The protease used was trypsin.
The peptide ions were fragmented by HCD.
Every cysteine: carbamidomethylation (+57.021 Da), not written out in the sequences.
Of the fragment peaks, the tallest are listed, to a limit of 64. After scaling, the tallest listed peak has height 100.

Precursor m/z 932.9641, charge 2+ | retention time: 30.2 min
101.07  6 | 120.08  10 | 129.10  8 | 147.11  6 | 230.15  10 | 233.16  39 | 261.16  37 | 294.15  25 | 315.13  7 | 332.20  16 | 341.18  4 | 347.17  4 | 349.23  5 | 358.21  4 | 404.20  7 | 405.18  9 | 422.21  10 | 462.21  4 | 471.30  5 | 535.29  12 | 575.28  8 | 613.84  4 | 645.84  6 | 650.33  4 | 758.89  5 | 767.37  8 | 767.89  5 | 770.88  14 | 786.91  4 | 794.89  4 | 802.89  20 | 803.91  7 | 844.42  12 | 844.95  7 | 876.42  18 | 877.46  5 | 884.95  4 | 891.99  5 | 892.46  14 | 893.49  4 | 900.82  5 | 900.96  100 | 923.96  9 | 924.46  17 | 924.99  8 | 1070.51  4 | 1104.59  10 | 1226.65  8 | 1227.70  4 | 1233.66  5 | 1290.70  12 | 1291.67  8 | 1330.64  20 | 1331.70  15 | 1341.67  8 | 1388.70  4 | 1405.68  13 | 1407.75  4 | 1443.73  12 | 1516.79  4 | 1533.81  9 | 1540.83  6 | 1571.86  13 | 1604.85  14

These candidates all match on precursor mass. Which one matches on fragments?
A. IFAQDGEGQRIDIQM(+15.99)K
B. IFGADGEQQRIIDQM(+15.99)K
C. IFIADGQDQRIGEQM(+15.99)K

Answer: A (IFAQDGEGQRIDIQM(+15.99)K). Matches (b and y ions) = 16 for A, 8 for B and 8 for C.

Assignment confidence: 99%
Peak annotations:
101.07  Q immonium
120.08  F immonium
129.10  y1-H2O+
147.11  y1+
230.15  y2-CH4SO+
233.16  a2+
261.16  b2+
294.15  y2+
315.13  int(AQD)
332.20  b3+
347.17  int(FAQ)
358.21  y3-CH4SO+
404.20  y3-H2O+
405.18  y3-NH3+
422.21  y3+
535.29  y4+
575.28  b5+
645.84  y11++
650.33  y5+
767.37  y13++
770.88  y14-CH4SO++
802.89  y14++
844.42  y15-CH4SO++
876.42  y15++
900.96  prec-CH4SO++
923.96  prec-H2O++
924.46  prec-NH3++
1104.59  y9+
1226.65  y11-CH4SO+
1330.64  b12+
1341.67  y12-CH4SO+
1405.68  y12+
1443.73  b13+